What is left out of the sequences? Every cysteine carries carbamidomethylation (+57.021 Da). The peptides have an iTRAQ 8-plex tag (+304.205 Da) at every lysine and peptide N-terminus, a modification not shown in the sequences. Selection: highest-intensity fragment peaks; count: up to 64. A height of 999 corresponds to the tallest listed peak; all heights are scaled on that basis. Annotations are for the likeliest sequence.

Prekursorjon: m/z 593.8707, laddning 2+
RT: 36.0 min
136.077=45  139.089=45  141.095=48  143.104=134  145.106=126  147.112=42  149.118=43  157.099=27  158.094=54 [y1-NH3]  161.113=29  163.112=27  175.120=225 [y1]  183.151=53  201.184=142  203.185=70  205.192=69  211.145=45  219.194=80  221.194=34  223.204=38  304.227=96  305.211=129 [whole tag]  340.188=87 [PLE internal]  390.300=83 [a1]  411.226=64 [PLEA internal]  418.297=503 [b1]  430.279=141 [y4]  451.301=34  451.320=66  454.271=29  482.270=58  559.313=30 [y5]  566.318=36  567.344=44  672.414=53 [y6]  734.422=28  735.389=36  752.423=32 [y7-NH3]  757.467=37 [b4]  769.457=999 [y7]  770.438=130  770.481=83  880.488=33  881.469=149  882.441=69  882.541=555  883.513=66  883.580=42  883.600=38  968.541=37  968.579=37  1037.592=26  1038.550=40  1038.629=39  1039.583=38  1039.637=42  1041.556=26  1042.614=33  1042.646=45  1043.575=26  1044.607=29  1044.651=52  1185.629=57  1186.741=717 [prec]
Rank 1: LPLEAALR
How sure: firm
Next best: none
Formula: C47[13C]7H95N14[15N]O14; Calculated monoisotopic mass: 1185.7388 Da; Precursor error: -10.1 ppm; Backbone bonds with an ion: 5 of 7; From protein: Epiplakin 1 (EPPK1, A0ABI7VST6); Position in protein: 416-423; Species: Felis catus

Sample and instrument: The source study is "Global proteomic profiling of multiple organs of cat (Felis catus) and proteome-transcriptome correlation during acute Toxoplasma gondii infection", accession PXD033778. The sample analysed here came from Felis catus. The sample: time: 7 days post-infection. Digestion enzyme: trypsin. Recorded on TripleTOF 5600.